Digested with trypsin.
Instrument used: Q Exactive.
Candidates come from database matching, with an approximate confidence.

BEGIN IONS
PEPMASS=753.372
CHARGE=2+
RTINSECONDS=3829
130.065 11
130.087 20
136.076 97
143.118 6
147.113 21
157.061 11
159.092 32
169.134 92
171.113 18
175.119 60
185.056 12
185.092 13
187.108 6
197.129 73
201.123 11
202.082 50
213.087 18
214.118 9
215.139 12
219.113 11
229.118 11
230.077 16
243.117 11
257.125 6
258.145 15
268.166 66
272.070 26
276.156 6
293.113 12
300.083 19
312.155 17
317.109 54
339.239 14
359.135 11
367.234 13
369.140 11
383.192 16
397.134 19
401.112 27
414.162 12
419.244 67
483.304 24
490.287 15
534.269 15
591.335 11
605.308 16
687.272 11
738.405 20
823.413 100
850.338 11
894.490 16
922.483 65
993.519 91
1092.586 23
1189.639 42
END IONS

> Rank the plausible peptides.
SNDPVAVAFADMLR (confidence 0.99)

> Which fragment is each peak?
y1 = 175.119; y3 = 419.244; y4 = 534.269; y5 = 605.308; y7 = 823.413; y8 = 922.483; y9 = 993.519; y10 = 1092.586; y11 = 1189.639; b2 = 202.082; b3 = 317.109; b4 = 414.162; b2-17 = 185.056; b3-17 = 300.083; b4-17 = 397.134; int VA-28 = 143.118; int PV-28 = 169.134; int VA = 171.113; int DP-28 = 185.092; int PV = 197.129; int DP = 213.087; int AF = 219.113; int ND = 230.077; int PVA = 268.166; int DPV = 312.155; int PVAV = 367.234; int DPVA = 383.192
Probably mixed in: WGDAGAEYVVESTGVFTTLEK [z=3] - y1 = 147.113; y2 = 276.156; b3 = 359.135; y4 = 490.287; y5 = 591.335; b7 = 687.272; y6 = 738.405; b8 = 850.338; y8 = 894.490